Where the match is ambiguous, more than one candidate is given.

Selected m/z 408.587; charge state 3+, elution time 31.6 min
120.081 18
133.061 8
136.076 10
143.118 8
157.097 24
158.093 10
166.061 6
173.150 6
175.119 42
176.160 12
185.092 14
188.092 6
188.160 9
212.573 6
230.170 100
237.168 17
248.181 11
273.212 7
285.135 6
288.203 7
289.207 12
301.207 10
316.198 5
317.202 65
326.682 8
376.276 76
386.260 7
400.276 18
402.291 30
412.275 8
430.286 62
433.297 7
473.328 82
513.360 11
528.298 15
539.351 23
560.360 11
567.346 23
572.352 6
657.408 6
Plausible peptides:
1. [TMT6plex]-SLHPSPK[TMT6plex]	99%
Modified residues: a TMT 6/10/11-plex tag on the N-terminus and a TMT 6/10/11-plex tag on K7 | Matched intensity: 68% | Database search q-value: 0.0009 | Measured neutral mass: 1222.739 Da | Residues the ladder does not order: none
Fragment matches: int PS-CO (157.097) | int PS (185.092) | cleaved tag (230.170) | y2++ (237.168) | a1 (289.207) | b1 (317.202) | y1 (376.276) | a2 (402.291) | b2-H2O (412.275) | b2 (430.286) | y2 (473.328) | a3 (539.351) | y3 (560.360) | b3 (567.346) | y4 (657.408)

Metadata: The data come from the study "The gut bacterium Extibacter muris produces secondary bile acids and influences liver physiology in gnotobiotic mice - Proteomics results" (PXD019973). The analysed material came from Mus musculus. Liver lysed in urea/CHAPS buffer, desalted, TMT-10-plex labelled; nano-UPLC (C18, 150 min gradient) on Q Exactive HF; search against mouse UniProt in ProteomeDiscoverer 2.2. The sample: material: liver. Digestion protease: trypsin. Instrument for these spectra: Q Exactive HF.